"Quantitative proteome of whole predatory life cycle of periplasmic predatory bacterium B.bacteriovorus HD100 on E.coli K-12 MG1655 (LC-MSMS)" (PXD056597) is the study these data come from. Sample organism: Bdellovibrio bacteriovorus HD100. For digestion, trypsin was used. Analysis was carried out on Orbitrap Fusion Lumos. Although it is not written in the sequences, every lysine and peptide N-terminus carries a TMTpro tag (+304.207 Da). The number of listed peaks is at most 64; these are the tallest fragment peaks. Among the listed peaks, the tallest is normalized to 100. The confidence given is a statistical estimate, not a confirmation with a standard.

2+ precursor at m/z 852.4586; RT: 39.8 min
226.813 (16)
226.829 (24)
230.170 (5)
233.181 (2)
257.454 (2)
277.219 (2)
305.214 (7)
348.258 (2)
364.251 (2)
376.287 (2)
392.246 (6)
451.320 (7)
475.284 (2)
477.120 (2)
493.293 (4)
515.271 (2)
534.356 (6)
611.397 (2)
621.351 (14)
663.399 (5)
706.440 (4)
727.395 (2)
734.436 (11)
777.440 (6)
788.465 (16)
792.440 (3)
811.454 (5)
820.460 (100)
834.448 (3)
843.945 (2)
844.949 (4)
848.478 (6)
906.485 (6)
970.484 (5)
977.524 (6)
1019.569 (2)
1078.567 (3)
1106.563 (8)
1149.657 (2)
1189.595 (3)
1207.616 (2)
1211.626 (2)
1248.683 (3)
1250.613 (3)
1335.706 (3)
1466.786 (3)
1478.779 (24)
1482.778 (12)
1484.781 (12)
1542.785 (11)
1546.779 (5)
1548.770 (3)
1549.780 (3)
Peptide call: STQINEEM[+15.9949]K
Confidence in the match: confident, 99%
Modified residues: oxidation on M8; Calculated mass: 1702.9057 Da; Precursor error: -1.8 ppm; Bonds covered: 8 of 8; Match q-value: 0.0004; Measured neutral mass: 1702.903 Da; Residues the ladder does not order: none
Assignments: 451.320 -> y1; 727.395 -> y3; 970.484 -> y5; 1211.626 -> y7; 392.246 -> b1; 493.293 -> b2; 621.351 -> b3; 734.436 -> b4; 848.478 -> b5; 977.524 -> b6; 1106.563 -> b7; 534.356 -> y2-CH4SO; 663.399 -> y3-CH4SO; 792.440 -> y4-CH4SO; 906.485 -> y5-CH4SO; 1019.569 -> y6-CH4SO; 1248.683 -> y8-CH4SO; 475.284 -> b2-H2O; 1189.595 -> b8-CH4SO; 364.251 -> a1; 706.440 -> a4; 1078.567 -> a7; 820.460 -> prec-CH4SO²⁺; 843.945 -> prec-NH3²⁺; 305.214 -> cleaved tag